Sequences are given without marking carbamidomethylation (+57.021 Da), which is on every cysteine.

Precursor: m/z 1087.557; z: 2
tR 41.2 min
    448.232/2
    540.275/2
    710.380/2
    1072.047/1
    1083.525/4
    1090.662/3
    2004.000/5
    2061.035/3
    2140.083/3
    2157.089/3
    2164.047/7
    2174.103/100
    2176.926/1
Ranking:
  IGPGQSGIGTTLSGNALAMAAMR (prob. 60%)
Neutral mass: 2173.099 Da
Fragment ions: y4 = 448.232; b6 = 540.275; b8 = 710.380; y21 = 2004.000; p = 2174.103

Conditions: The sample material stems from Caulobacter vibrioides NA1000. Conditions of this sample: strain: NA1000; material: whole cells. Digestion enzyme: trypsin. Data were collected on timsTOF Pro.